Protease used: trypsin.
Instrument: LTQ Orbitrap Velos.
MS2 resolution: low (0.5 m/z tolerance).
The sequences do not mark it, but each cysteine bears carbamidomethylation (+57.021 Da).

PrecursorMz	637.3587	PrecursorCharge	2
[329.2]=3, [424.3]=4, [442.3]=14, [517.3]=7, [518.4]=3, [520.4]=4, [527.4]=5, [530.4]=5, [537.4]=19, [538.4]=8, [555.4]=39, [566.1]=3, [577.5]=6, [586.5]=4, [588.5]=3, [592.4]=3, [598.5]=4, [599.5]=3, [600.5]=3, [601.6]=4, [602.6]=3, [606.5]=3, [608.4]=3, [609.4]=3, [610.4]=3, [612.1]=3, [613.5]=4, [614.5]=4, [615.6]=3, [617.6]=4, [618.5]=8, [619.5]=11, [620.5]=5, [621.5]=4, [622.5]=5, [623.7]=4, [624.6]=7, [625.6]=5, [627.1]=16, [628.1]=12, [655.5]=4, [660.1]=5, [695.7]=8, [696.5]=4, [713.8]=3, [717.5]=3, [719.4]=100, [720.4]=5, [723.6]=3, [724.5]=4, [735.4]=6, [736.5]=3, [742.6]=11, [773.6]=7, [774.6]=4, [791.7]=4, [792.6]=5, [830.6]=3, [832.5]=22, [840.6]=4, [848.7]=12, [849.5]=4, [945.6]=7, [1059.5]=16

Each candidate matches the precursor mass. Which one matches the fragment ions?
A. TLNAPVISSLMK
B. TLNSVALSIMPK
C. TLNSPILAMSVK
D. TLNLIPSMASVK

D - TLNLIPSMASVK. b and y ions with a match: 5 for A, 5 for B, 5 for C and 10 for D.

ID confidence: high
Fragment matches: 719.4 (y7); 555.4 (b5); 832.5 (y8); 537.4 (b5-H2O); 1059.5 (y10); 442.3 (b4); 517.3 (y5-H2O); 945.6 (y9); 527.4 (a5); 720.4 (y7 iso1); 424.3 (b4-H2O); 329.2 (b3)